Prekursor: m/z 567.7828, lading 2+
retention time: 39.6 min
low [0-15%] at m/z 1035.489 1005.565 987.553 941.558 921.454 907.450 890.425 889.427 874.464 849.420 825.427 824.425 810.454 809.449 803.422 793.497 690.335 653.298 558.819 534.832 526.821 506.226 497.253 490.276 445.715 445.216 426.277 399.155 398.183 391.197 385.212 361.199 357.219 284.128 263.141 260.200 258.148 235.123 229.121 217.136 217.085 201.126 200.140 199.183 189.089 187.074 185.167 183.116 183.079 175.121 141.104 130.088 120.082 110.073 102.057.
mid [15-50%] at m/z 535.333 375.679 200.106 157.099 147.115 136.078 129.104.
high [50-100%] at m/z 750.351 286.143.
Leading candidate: VGEVPFDSER
Probability correct: 99%
PTMs: none; Calculated monoisotopic mass: 1133.5353 Da; Precursor mass error: +13.9 ppm; Intensity explained: 54%; Cleavages seen: 8 of 9; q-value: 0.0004; Neutral mass: 1133.551 Da; Residues whose order the peaks leave open: S8-E9
Fragment assignments:
m/z 102.06: imm. E
m/z 120.08: imm. F
m/z 129.10: a2
m/z 157.10: b2
m/z 175.12: y1
m/z 187.07: GE internal
m/z 189.09: SE-28 internal
m/z 201.13: EV-28 internal
m/z 217.09: SE internal
m/z 229.12: EV internal
m/z 258.15: a3
m/z 286.14: b3
m/z 357.22: a4
m/z 375.68: y6^2+
m/z 385.21: b4
m/z 391.20: y3
m/z 506.23: y4
m/z 653.30: y5
m/z 750.35: y6
m/z 849.42: y7
m/z 1035.49: y9

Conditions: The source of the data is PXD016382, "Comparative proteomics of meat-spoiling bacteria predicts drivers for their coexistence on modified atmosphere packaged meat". Experimental condition: material: bacterial cells; medium: meat simulation medium; time: exponential growth phase. The proteins had been digested by trypsin. MS2 spectra: HCD, acquired on Q Exactive HF-X.